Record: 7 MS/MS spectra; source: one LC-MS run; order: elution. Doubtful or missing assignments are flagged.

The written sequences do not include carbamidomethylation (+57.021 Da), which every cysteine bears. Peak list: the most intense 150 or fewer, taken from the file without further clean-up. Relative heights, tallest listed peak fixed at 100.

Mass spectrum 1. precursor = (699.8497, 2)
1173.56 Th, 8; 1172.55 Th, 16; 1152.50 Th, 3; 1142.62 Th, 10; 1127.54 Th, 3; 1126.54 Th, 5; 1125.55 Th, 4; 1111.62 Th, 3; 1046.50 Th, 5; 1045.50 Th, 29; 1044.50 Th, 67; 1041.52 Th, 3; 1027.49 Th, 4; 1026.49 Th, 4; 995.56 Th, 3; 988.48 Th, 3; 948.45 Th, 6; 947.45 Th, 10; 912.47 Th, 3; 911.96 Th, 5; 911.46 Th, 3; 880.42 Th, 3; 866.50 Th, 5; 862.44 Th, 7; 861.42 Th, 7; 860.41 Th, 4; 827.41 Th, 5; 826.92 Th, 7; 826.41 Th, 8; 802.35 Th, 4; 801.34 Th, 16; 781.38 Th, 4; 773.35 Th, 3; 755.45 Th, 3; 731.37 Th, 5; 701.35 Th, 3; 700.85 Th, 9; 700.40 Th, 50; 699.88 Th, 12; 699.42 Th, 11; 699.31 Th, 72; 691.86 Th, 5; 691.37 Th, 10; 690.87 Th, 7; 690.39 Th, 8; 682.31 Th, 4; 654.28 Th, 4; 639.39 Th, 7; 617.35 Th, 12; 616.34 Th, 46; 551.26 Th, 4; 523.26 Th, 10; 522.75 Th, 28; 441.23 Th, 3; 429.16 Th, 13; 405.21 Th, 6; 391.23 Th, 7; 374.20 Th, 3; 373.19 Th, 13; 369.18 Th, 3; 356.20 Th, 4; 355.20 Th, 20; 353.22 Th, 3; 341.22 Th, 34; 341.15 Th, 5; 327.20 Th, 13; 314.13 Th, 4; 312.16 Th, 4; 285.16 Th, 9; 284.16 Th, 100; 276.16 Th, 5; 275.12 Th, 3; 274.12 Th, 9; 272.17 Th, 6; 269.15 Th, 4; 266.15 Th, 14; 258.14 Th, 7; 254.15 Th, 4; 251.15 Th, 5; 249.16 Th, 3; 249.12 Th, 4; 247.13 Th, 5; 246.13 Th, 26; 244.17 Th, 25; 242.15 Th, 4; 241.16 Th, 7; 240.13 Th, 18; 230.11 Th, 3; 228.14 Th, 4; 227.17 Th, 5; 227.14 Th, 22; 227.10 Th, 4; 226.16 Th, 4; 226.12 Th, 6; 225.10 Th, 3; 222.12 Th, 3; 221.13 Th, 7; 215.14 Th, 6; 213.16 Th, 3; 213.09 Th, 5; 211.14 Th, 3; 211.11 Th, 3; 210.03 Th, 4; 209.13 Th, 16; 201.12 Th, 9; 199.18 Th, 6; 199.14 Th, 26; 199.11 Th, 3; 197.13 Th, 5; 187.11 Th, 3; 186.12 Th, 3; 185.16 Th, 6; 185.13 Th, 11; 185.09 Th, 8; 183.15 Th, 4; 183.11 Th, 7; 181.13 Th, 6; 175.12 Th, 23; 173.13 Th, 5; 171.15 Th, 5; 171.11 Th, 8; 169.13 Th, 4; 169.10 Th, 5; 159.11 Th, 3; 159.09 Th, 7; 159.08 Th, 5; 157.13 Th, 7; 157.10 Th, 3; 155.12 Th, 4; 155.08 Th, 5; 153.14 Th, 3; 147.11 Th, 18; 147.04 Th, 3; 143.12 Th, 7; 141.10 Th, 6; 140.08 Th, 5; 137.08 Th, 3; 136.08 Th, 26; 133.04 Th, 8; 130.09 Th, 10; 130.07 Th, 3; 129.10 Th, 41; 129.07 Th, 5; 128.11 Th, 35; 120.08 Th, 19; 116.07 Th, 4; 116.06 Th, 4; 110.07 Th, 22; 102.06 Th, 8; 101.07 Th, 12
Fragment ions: [(101.07, "Q immonium"), (102.06, "E immonium"), (120.08, "F immonium"), (128.11, "a1"), (129.07, "int AG"), (129.10, "y1-18"), (130.09, "y1-17"), (141.10, "int AP-28"), (147.11, "y1"), (157.10, "int PS-28"), (169.10, "int AP"), (185.09, "int PS"), (199.14, "a2"), (209.13, "b2-18"), (213.09, "int DP"), (226.12, "int PQ"), (226.16, "y2-18"), (227.14, "b2"), (244.17, "y2"), (266.15, "b3-18"), (284.16, "b3"), (285.16, "b3 isotope"), (314.13, "int PSE"), (327.20, "a4"), (355.20, "b4"), (356.20, "b4 isotope"), (373.19, "int PQF"), (391.23, "y3"), (429.16, "int PSED"), (522.75, "y9^2"), (523.26, "y9^2 isotope"), (616.34, "y5"), (617.35, "y5 isotope"), (654.28, "int PSEDPQ"), (731.37, "y6"), (860.41, "y7"), (947.45, "y8"), (948.45, "y8 isotope"), (1026.49, "y9-18"), (1027.49, "y9-18 isotope"), (1044.50, "y9"), (1045.50, "y9 isotope"), (1046.50, "y9 2nd isotope"), (1172.55, "y11"), (1173.56, "y11 isotope")]
Putative peptide: (ac)-LAGAPSEDPQFPK (0.80)
Measured neutral mass: 1397.685 Da

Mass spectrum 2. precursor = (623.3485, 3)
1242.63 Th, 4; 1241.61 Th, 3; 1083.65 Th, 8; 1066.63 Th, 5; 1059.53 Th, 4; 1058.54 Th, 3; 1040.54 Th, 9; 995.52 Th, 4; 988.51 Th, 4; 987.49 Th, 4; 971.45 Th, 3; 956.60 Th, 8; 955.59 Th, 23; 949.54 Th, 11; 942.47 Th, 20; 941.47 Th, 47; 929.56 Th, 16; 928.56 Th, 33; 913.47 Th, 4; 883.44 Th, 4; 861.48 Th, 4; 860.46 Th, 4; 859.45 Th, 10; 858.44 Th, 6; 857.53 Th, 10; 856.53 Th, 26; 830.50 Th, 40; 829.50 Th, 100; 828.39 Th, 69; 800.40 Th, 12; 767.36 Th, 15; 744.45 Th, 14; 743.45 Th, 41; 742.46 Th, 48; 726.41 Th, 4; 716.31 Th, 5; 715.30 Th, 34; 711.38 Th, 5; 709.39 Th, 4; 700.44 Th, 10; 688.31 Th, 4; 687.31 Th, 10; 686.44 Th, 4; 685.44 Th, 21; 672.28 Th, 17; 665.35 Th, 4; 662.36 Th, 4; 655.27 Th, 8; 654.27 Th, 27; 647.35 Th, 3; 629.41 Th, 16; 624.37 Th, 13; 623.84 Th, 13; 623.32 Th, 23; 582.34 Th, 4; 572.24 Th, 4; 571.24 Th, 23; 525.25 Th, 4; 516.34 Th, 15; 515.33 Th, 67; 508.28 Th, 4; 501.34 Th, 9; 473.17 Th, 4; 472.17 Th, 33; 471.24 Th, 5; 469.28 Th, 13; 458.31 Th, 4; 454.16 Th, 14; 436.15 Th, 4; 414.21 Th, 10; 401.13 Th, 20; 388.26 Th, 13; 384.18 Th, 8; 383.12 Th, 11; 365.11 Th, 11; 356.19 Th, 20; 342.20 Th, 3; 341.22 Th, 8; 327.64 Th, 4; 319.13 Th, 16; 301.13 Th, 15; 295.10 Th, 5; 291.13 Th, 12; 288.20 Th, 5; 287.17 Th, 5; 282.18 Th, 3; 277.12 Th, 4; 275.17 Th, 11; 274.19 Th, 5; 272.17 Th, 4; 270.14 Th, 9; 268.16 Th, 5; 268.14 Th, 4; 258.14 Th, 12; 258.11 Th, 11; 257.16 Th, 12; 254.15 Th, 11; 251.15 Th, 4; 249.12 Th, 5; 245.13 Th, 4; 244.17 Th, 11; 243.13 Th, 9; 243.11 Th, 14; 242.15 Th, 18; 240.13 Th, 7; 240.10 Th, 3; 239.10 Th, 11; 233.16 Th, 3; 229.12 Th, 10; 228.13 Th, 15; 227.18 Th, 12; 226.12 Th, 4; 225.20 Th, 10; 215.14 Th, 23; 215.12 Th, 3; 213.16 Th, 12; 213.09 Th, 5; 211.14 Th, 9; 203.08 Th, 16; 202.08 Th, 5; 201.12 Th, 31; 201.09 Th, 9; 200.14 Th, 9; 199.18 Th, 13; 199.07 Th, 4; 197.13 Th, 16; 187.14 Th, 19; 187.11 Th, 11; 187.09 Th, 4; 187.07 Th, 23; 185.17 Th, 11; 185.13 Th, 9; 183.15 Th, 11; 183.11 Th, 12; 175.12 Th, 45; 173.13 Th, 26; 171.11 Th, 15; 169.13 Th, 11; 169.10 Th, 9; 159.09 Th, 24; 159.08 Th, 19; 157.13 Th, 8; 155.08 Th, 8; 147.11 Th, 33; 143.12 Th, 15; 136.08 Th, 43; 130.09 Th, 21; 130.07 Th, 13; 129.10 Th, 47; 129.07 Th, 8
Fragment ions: [(129.10, "y1-18"), (130.09, "y1-17"), (147.11, "y1"), (257.16, "y2-18"), (258.11, "a2"), (258.14, "y2-17"), (275.17, "y2"), (341.22, "int IQV"), (356.19, "int LNQ"), (383.12, "b3-18"), (388.26, "y3"), (401.13, "b3"), (454.16, "b4-18"), (469.28, "int LNQL"), (472.17, "b4"), (473.17, "b4 isotope"), (501.34, "y4"), (571.24, "b5"), (572.24, "b5 isotope"), (629.41, "y5"), (654.27, "b6-18"), (655.27, "b6-18 isotope"), (672.28, "b6"), (726.41, "y6-17"), (743.45, "y6"), (744.45, "y6 isotope"), (767.36, "b7-18"), (856.53, "y7"), (857.53, "y7 isotope"), (955.59, "y8"), (956.60, "y8 isotope"), (1066.63, "y9-17"), (1083.65, "y9")]
Putative peptide: (ac)-ENDAVTIQVLNQLIQK (0.85)
Monoisotopic mass: 1867.0051 Da | Intensity explained: 27% | Measured neutral mass: 1867.024 Da

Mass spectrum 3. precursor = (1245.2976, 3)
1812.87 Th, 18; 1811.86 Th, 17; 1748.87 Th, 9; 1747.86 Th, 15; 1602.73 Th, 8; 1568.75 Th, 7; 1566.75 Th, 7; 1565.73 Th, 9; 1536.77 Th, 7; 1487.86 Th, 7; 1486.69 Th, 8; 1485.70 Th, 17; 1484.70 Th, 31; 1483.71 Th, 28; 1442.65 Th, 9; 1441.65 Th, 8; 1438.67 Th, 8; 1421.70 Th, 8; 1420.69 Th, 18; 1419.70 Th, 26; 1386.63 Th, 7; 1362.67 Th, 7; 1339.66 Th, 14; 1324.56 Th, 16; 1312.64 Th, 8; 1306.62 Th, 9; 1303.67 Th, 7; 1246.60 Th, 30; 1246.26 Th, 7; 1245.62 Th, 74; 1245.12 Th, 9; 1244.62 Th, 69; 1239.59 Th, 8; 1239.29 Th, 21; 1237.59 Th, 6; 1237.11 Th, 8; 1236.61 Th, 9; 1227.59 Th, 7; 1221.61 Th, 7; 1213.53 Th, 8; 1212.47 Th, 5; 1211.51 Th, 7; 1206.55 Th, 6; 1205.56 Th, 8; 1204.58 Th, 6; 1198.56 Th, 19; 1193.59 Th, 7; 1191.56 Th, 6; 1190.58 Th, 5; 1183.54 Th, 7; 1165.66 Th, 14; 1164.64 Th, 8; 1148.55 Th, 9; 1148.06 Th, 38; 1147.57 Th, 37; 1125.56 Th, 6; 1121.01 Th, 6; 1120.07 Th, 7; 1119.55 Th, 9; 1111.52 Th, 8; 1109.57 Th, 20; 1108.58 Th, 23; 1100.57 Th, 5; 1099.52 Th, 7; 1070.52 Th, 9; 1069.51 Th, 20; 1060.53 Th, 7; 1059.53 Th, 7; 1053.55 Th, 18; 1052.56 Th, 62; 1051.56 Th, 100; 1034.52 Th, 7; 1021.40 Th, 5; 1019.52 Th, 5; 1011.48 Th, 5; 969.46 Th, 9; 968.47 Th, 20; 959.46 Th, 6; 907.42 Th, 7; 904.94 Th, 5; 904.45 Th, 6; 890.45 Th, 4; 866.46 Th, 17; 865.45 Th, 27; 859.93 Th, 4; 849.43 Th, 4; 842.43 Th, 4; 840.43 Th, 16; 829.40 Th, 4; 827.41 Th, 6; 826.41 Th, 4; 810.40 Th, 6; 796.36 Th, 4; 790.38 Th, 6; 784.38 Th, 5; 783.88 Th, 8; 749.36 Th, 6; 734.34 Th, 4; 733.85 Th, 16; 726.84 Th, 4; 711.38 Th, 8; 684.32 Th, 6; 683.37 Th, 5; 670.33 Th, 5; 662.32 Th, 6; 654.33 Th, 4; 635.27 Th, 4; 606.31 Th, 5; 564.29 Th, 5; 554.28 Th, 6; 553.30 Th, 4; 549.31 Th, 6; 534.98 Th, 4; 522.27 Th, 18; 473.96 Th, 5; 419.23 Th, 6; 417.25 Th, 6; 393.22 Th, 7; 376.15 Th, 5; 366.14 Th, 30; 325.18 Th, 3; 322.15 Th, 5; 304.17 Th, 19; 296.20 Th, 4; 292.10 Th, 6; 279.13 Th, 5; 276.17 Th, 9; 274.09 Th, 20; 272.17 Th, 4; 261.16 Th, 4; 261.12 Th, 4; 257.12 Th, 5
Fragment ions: [(296.20, "b3"), (393.22, "y3"), (522.27, "y4"), (564.29, "b6-18"), (733.85, "b13^2"), (790.38, "y14-17^2"), (849.43, "y15^2"), (865.45, "y7"), (866.46, "y7 isotope"), (904.45, "b16^2"), (968.47, "b9"), (1059.53, "b20-18^2"), (1069.51, "y9"), (1070.52, "y9 isotope"), (1193.59, "b11"), (1198.56, "y10"), (1204.58, "y22-18^2"), (1244.62, "p^3"), (1362.67, "y12-64"), (1419.70, "y13-64"), (1438.67, "y26-17^2"), (1483.71, "y13"), (1484.70, "y13 isotope"), (1485.70, "y13 2nd isotope"), (1747.86, "y17-64"), (1748.87, "y17-64 isotope"), (1811.86, "y17"), (1812.87, "y17 isotope")]
Putative peptide: VPVDGNKEEPQICVIELGGTIGDIEGM(ox)PFVEAFR selected as M+2 (0.85)
Monoisotopic mass: 3730.8222 Da | Intensity explained: 29% | Measured neutral mass: 3732.871 Da (M+2 peak)

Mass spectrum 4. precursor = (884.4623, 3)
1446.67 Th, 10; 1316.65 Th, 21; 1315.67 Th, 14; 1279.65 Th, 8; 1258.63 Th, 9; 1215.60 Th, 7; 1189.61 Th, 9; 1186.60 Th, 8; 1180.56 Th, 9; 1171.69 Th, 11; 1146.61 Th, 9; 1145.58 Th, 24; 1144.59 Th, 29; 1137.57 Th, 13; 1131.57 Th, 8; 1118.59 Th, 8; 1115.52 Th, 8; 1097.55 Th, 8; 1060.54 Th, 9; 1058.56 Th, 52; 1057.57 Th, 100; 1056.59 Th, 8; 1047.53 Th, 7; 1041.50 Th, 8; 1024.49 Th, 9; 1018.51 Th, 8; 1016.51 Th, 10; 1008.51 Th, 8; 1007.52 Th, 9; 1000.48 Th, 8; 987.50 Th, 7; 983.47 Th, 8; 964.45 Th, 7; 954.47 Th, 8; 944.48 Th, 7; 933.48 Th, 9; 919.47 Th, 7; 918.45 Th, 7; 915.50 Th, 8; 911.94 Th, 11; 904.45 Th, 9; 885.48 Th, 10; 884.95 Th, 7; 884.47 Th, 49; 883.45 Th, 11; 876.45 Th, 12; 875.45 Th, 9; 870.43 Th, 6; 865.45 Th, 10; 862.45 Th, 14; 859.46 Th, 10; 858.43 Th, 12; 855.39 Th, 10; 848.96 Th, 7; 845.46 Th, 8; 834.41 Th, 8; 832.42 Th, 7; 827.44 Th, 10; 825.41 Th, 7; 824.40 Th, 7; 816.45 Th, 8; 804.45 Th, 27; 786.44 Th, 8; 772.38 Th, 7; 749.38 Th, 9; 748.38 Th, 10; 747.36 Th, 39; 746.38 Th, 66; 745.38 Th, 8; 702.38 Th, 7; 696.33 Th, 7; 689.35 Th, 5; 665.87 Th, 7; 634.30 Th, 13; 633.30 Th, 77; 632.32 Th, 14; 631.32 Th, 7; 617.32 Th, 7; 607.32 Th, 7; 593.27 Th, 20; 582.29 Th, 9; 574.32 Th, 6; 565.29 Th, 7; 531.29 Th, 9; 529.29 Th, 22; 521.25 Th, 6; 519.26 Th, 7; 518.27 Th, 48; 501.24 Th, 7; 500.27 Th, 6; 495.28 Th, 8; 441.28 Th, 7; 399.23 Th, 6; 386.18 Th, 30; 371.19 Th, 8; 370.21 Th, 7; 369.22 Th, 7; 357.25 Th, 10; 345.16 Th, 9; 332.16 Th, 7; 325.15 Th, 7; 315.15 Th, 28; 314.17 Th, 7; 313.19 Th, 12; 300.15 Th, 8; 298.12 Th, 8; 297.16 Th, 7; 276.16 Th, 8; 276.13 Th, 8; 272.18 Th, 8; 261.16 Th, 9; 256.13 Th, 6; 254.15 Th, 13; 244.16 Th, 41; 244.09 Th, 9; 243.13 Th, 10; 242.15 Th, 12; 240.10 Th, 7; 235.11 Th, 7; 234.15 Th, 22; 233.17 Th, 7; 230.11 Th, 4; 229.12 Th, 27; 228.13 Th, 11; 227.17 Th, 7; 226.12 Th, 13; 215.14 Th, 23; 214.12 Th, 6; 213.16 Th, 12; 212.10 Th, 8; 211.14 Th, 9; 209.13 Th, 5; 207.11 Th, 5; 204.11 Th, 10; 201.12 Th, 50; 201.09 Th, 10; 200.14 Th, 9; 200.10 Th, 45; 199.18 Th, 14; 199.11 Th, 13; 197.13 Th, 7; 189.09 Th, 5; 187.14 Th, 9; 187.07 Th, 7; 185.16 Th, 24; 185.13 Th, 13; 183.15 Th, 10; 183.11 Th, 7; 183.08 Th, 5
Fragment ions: [(276.13, "int AFG"), (276.16, "y2"), (298.12, "b2-17"), (313.19, "int QAL"), (314.17, "int LEA"), (315.15, "b2"), (386.18, "b3"), (501.24, "y5-17"), (518.27, "y5"), (529.29, "y10^2"), (633.30, "y6"), (634.30, "y6 isotope"), (746.38, "y7"), (859.46, "y8"), (876.45, "b7"), (1057.57, "y10"), (1058.56, "y10 isotope"), (1118.59, "b9"), (1144.59, "y11"), (1189.61, "b10"), (1258.63, "y12"), (1315.67, "y13")]
Putative peptide: WQALYTLLEAFGNSPTIIN(deam)GNATR (0.99)
Monoisotopic mass: 2650.3391 Da | Intensity explained: 30% | Measured neutral mass: 2650.365 Da

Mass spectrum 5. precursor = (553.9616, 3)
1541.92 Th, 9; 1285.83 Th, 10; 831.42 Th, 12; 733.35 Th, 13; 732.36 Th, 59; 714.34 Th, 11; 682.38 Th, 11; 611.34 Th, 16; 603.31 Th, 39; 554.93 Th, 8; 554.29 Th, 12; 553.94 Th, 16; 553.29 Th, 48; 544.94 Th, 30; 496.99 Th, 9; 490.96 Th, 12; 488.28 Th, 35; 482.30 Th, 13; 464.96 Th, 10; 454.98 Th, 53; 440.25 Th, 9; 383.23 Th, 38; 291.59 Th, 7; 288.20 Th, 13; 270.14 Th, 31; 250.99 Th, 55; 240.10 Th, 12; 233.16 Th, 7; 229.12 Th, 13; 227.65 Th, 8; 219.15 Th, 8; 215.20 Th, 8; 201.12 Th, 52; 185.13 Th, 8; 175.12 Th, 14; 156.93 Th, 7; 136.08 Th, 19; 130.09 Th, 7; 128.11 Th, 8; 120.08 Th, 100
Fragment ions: [(120.08, "F immonium"), (128.11, "a1"), (175.12, "y1"), (201.12, "int VE-28"), (229.12, "int VE"), (270.14, "b2"), (288.20, "y2"), (383.23, "b3"), (482.30, "b4"), (488.28, "y4"), (603.31, "y5"), (611.34, "b5"), (682.38, "b6"), (714.34, "y6-18"), (732.36, "y6"), (733.35, "y6 isotope"), (831.42, "y7")]
Putative peptide: (ac)-LNLVEAFVEDAELR (0.90)
Monoisotopic mass: 1658.8516 Da | Intensity explained: 56% | Measured neutral mass: 1658.863 Da

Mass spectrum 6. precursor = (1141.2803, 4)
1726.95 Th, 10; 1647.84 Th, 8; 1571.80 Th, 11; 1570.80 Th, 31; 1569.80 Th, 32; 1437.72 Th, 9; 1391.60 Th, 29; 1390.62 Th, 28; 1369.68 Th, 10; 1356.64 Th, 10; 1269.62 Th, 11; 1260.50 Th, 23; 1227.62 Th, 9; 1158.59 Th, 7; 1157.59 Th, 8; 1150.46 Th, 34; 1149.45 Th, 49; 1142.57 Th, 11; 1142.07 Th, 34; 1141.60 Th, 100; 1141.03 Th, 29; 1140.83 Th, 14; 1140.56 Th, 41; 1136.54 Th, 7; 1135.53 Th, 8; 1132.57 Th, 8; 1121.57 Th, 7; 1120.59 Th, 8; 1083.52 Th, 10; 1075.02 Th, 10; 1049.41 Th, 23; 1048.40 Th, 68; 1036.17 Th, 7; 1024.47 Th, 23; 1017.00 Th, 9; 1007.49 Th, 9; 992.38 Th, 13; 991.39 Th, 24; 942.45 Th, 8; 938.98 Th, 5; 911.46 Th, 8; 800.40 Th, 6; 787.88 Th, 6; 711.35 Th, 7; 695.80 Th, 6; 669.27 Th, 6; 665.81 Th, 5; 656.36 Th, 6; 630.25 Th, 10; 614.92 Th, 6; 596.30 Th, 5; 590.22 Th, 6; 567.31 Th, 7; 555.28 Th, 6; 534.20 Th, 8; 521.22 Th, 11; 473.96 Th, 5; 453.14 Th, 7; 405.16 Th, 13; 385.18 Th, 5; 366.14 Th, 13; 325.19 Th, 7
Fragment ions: [(405.16, "b3"), (453.14, "int CEY"), (521.22, "y5"), (534.20, "b4"), (630.25, "y12-18^2"), (695.80, "y13^2"), (991.39, "y9"), (992.38, "y9 isotope"), (1048.40, "y10"), (1049.41, "y10 isotope"), (1149.45, "y11"), (1260.50, "y12-17"), (1390.62, "y13")]
Putative peptide: MICEYSEEVTPIAVEM(ox)TQHLAMTFNQVIQTGPDEEGSDDK selected as M+3 (0.25); MICEYSEEVTPIAVEMTQHLAM(ox)TFNQVIQTGPDEEGSDDK selected as M+3 (0.25)
Localization is not certain.
Measured neutral mass: 4561.092 Da (M+3 peak)

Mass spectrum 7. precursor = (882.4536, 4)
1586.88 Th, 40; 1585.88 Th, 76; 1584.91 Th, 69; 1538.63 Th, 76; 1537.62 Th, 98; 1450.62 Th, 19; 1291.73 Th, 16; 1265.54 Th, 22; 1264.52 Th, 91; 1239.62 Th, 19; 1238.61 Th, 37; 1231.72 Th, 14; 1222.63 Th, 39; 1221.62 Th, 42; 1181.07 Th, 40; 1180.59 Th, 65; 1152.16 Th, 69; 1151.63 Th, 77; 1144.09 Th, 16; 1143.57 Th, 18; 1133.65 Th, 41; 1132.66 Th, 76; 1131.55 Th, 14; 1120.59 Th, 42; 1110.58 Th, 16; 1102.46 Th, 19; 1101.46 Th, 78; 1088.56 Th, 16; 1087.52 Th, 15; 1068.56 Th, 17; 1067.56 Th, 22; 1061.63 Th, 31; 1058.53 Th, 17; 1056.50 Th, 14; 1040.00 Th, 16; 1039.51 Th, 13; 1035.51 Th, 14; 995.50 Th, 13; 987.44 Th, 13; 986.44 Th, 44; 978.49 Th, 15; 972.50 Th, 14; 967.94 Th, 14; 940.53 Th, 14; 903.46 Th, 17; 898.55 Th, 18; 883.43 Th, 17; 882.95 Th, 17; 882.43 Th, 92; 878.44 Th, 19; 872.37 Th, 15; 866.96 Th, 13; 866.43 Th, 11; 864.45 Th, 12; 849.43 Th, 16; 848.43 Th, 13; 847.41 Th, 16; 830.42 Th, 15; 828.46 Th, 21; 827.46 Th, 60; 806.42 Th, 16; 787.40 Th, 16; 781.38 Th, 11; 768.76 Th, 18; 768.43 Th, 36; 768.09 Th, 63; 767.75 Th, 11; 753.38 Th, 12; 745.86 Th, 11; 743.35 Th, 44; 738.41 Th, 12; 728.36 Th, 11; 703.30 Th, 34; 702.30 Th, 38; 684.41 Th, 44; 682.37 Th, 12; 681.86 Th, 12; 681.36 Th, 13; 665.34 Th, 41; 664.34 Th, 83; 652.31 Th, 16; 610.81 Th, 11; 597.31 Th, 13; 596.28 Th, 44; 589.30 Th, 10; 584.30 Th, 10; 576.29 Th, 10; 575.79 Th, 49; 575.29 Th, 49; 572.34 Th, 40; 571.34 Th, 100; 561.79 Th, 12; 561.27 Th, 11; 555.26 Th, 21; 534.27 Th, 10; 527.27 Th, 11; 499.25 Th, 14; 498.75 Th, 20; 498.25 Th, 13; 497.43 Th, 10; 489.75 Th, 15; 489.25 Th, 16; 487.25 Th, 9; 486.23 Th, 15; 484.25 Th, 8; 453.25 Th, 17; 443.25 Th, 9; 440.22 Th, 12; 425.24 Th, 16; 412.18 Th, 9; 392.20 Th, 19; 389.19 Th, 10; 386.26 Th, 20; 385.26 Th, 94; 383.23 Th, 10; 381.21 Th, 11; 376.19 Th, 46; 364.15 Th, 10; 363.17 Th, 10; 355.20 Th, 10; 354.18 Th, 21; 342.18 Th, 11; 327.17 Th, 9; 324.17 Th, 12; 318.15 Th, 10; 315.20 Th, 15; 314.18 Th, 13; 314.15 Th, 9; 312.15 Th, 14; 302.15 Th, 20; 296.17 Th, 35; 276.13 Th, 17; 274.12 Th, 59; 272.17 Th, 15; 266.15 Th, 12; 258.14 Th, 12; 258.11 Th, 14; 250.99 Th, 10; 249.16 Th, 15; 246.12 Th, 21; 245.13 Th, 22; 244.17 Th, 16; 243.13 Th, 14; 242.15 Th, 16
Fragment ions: [(242.15, "b2"), (312.15, "int DVP"), (324.17, "b6-17^2"), (381.21, "b7^2"), (385.26, "y3"), (386.26, "y3 isotope"), (392.20, "int PFF"), (489.25, "b9-18^2"), (489.75, "b9-18^2 isotope"), (498.25, "b9^2"), (498.75, "b9^2 isotope"), (555.26, "int PFFY"), (571.34, "y4"), (572.34, "y4 isotope"), (575.29, "b11-18^2"), (575.79, "b11-18^2 isotope"), (576.29, "b11-18^2 2nd isotope"), (584.30, "b11^2"), (610.81, "b12-18^2"), (664.34, "b6"), (684.41, "y5"), (702.30, "int PFFYM(ox)"), (703.30, "int PFFYM(ox) isotope"), (787.40, "y27^4"), (830.42, "b8-18"), (848.43, "b8"), (849.43, "b8 isotope"), (866.96, "y14^2"), (898.55, "y7"), (978.49, "b9-17"), (995.50, "b9"), (1061.63, "y8"), (1132.66, "y9"), (1133.65, "y9 isotope"), (1144.09, "y18^2"), (1221.62, "y20-17^2"), (1231.72, "y10"), (1238.61, "b12"), (1239.62, "b12 isotope"), (1585.88, "y13"), (1586.88, "y13 isotope")]
Putative peptide: IQHADVPSFATAPFFYM(ox)PQ(deam)QVAYTLLWPLR selected as M+2 (0.45); IQHADVPSFATAPFFYM(ox)PQQ(deam)VAYTLLWPLR selected as M+2 (0.40); IQHADVPSFATAPFFYM(ox)PQQVAYTLLWPLR selected as M+3 (0.05)
The extra dalton could be deamidation or an isotope peak.
Measured neutral mass: 3525.785 Da (M+2 peak)

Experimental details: Origin (species): Homo sapiens. Ultracentrifugation and iodixanol gradient isolation, RIPA lysis, SDS-PAGE gel run-in, in-gel trypsin digestion, C18 nanoLC 180 min gradient, Q Exactive Plus data-dependent MS/MS. Cleaved with trypsin. The fragmentation method was HCD, and the measurements were made on Q Exactive Plus.